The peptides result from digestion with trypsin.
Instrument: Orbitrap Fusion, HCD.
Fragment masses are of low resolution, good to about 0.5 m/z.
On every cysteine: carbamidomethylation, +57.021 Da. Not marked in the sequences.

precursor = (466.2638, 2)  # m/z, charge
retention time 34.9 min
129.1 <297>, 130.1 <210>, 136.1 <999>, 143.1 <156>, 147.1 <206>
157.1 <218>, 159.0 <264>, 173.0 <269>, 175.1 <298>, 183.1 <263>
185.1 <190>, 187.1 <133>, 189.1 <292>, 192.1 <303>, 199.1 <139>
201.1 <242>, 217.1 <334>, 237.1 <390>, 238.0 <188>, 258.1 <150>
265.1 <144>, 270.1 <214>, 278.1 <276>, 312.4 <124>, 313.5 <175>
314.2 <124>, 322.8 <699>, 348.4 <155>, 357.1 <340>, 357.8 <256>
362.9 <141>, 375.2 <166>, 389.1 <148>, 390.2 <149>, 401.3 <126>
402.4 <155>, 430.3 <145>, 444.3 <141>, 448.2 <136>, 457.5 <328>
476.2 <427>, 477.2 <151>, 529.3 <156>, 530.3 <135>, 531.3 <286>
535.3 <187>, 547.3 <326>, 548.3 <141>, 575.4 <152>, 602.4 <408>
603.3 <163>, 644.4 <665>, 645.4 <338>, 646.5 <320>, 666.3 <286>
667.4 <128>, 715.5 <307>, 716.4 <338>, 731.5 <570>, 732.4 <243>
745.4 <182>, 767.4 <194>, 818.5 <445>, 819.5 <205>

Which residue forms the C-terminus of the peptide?
The residue is arginine (R).

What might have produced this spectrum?
ESAIEKVR (fairly confident)

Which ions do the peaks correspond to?
y1-H2O (157.1); y1 (175.1); a2 (189.1); b2-H2O (199.1); b2 (217.1); b3-H2O (270.1); y5++ (322.8); y3 (402.4); p-H2O++ (457.5); y4 (531.3); y5 (644.4); y5 isotope (645.4); y6 (715.5)

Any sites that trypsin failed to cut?
Cleavage was missed after K6, for a total of 1.